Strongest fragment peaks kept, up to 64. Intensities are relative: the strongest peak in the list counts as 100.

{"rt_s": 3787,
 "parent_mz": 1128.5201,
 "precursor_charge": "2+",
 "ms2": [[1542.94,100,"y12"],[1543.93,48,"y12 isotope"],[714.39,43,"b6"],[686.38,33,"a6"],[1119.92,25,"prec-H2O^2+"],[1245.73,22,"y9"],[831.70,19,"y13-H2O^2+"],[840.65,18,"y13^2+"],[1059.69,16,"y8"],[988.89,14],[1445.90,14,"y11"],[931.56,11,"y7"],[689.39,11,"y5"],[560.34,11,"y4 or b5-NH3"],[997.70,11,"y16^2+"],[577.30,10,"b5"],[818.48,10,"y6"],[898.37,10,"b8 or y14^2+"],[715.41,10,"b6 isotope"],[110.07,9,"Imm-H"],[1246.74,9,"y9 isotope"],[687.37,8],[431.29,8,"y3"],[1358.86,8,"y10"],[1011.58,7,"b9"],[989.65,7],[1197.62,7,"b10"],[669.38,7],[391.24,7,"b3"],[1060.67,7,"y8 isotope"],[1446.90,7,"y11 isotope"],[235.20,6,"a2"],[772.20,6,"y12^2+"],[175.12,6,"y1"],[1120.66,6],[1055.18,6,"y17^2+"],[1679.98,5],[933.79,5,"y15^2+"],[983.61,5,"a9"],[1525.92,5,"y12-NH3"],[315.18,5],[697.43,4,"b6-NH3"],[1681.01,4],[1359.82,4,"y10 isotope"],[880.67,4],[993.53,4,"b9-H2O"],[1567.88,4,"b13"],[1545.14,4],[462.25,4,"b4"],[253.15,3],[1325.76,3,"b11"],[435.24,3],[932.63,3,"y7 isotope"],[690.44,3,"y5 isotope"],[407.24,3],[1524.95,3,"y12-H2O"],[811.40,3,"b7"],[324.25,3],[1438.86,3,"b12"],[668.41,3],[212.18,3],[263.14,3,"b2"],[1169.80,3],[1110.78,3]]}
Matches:
1) FDQADHPSLWQLEEEQQR: 99%
Matched intensity: 87%
From protein: Ubiquinol cytochrome c oxidoreductase, putative (TGME49_320220, A0A125YZC1)
Position in protein: 185-202
Taxon: Toxoplasma gondii
Observed mass: 2255.026 Da
Order not fixed by the main ion series: none

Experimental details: Organism(s): Toxoplasma gondii. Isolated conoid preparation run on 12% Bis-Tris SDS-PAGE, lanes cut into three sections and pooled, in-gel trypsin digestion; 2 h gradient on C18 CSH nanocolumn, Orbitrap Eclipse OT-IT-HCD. The enzyme used for digestion was trypsin. Instrument = Orbitrap Eclipse. The fragment scans are low resolution (about ±0.5 m/z).